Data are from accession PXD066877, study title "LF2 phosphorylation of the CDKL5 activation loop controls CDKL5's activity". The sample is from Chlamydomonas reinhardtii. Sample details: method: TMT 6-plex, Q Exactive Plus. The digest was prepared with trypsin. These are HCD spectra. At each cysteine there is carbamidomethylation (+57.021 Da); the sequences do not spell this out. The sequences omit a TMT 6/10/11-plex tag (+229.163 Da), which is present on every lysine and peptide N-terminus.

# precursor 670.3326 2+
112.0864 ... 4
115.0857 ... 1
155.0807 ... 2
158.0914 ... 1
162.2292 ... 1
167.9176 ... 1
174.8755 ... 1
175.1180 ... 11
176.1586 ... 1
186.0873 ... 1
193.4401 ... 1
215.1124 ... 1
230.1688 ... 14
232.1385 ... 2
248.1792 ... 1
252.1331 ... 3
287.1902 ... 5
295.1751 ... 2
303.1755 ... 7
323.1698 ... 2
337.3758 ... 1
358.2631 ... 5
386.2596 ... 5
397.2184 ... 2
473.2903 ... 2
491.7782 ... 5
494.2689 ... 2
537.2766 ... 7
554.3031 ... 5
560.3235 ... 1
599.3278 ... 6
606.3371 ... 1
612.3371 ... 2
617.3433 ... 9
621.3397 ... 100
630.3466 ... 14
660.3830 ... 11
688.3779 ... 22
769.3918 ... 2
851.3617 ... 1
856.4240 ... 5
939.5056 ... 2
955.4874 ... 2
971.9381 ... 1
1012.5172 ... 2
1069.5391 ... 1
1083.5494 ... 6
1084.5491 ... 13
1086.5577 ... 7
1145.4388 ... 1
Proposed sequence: GVSSGAPAT(ph)AGR, probability 99%
Modifications: phosphorylation on T9
Monoisotopic mass: 1338.6496 Da
Precursor mass error: +0.8 ppm
Bond coverage: 9 of 11
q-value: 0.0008
From protein: Trichohyalin-plectin-homology domain-containing protein (CHLRE_02g073500v5, A0A2K3DZY8)
Location: 22-33
Organism: Chlamydomonas reinhardtii
Stretches of unproven order: P7-T9
Assigned peaks:
| m/z | ion |
|---|---|
| 175.1180 | y1 |
| 232.1385 | y2 |
| 303.1755 | y3 |
| 287.1902 | b1 |
| 386.2596 | b2 |
| 473.2903 | b3 |
| 560.3235 | b4 |
| 617.3433 | b5 |
| 688.3779 | b6 |
| 158.0914 | y1-NH3 |
| 215.1124 | y2-NH3 |
| 554.3031 | y6-H3PO4 |
| 769.3918 | y9-H3PO4 |
| 856.4240 | y10-H3PO4 |
| 955.4874 | y11-H3PO4 |
| 599.3278 | b5-H2O |
| 939.5056 | b9-H3PO4 |
| 358.2631 | a2 |
| 660.3830 | a6 |
| 621.3397 | precursor-H3PO4^2 |
| 112.0864 | imm R-NH3 |
| 230.1688 | cleaved tag |